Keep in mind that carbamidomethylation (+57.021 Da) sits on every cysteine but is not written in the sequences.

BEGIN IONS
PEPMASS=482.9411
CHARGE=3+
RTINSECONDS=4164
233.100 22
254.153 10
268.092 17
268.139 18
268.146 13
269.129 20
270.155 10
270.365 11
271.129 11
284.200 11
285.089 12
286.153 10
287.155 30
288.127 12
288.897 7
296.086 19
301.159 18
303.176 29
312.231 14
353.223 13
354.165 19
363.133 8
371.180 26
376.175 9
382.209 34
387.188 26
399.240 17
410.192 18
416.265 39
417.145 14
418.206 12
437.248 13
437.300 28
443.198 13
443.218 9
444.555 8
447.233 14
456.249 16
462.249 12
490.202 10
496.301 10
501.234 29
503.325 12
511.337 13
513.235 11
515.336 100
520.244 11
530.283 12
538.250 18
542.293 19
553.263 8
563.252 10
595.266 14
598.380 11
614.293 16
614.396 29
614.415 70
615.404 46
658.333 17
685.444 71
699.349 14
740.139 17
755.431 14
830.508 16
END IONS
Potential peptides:
1. TMITDSLAVVLQR	near certain, 99%
Theoretical neutral mass: 1445.7912 Da
Error: +7.1 ppm
Matched intensity: 29%
Protein match: Beta-galactosidase (lacZ, P00722)
Residues: 2-14
Residues whose order the peaks leave open: T1-M2, I3-T4, D5-L7, Q12-R13
Peak labels: 515.336 [y4], 685.444 [y6], 416.265 [y3], 303.176 [y2], 614.396 [y5], 233.100 [b2], 399.240 [y3-NH3], 312.231 [internal VVL], 447.233 [b4], 284.200 [internal LAV], 286.153 [y2-NH3]

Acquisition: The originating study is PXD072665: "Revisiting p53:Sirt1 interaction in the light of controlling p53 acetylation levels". Sample species: Homo sapiens. The sample: material: recombinant Sirt1; treatment: DSBU cross-linking; extract: AspN and trypsin digest. Peptides were produced with trypsin as the protease.